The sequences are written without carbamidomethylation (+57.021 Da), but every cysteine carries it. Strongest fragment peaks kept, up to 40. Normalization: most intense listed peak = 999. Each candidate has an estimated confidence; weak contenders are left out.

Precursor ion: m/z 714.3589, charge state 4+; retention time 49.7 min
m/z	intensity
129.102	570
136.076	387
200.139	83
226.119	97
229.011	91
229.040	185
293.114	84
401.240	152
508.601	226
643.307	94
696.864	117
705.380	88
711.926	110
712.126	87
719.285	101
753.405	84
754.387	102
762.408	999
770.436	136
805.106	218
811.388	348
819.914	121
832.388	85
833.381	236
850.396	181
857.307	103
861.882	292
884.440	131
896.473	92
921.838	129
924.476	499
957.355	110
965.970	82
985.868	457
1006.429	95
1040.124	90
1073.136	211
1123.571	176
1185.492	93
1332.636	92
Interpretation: KEAAGEGPALYEDPPDQKTSPSGKPATL - 0.90
Mods: none
Calculated monoisotopic mass: 2853.4032 Da
Precursor mass error: +1.1 ppm
Share of listed intensity explained: 46%
Species: Homo sapiens
Precursor neutral mass: 2853.406 Da
Residues the ladder does not order: K1-G7, P8-A9, P14-S20, P21-K24, P25-L28
Peak assignments:
129.102	570	?
136.076	387	Imm-Y
200.139	83	?
226.119	97	int. GPA
229.011	91	?
229.040	185	?
293.114	84	int. YE
401.240	152	y4
508.601	226	y15(3+)
643.307	94	b7
696.864	117	?
705.380	88	y14-NH3(2+)
711.926	110	?
712.126	87	?
719.285	101	?
753.405	84	y8-NH3
754.387	102	?
762.408	999	y15(2+)
770.436	136	y8
805.106	218	?
811.388	348	b9
819.914	121	y16(2+)
832.388	85	?
833.381	236	?
850.396	181	?
857.307	103	?
861.882	292	?
884.440	131	y17(2+)
896.473	92	?
921.838	129	?
924.476	499	b10
957.355	110	?
965.970	82	y18(2+)
985.868	457	?
1006.429	95	?
1040.124	90	?
1073.136	211	?
1123.571	176	?
1185.492	93	?
1332.636	92	?

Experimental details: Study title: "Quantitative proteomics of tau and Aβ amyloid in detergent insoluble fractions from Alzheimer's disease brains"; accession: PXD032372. The sample under study is from Homo sapiens. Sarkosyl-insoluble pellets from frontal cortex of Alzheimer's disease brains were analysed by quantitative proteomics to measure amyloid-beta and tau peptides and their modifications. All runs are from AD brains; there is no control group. Recorded for this sample: material: frontal cortex; clinical group: Alzheimer's disease. Cleavage enzyme: Lys-N. The peptide ions were fragmented by HCD; the mass spectrometer was Orbitrap Eclipse.